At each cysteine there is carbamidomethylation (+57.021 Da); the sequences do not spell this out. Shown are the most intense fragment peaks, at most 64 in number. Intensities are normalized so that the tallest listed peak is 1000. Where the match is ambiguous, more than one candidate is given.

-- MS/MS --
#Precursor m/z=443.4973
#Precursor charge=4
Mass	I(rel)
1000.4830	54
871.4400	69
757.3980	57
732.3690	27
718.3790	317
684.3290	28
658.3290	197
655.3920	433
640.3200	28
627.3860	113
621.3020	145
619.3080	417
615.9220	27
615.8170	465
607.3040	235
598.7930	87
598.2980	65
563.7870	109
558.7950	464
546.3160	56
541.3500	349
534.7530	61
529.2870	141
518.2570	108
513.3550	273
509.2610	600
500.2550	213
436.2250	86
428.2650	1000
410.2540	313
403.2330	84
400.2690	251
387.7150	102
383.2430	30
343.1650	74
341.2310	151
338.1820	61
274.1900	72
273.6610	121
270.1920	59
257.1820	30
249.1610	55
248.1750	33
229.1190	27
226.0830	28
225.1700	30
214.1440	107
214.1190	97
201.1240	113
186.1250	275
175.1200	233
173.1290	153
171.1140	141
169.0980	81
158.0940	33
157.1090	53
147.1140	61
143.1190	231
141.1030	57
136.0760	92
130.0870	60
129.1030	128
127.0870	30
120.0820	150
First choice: RLASINVENVETNRR
Estimated confidence: 99%
Elemental formula: C72H127N27O25; Share of listed intensity explained: 69%; Cleavages seen: 10 of 14; Measured neutral mass: 1769.960 Da
Peak assignments: {"428.2650": "b4", "509.2610": "y8^2", "615.8170": "y10^2", "558.7950": "y9^2", "655.3920": "b6", "541.3500": "b5", "410.2540": "b4-H2O", "186.1250": "int. NV-CO", "513.3550": "a5", "400.2690": "a4", "607.3040": "y10-NH3^2", "175.1200": "y1", "500.2550": "y8-H2O^2", "658.3290": "y5-NH3", "173.1290": "int. SI-CO", "341.2310": "b3", "529.2870": "y4-NH3", "273.6610": "y4^2", "201.1240": "int. SI", "387.7150": "y6^2", "214.1190": "int. NV", "436.2250": "y7-NH3^2", "343.1650": "int. NVE", "871.4400": "y7-NH3", "338.1820": "y5^2", "270.1920": "b2", "757.3980": "y6-NH3", "546.3160": "y4", "1000.4830": "y8-NH3", "157.1090": "y1-H2O", "158.0940": "y1-NH3", "127.0870": "b2-NH3^2", "229.1190": "int. VE"}

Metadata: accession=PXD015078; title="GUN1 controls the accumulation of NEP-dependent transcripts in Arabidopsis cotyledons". Taxonomy: Arabidopsis thaliana. Proteolysis was carried out with trypsin. The instrument was Q Exactive.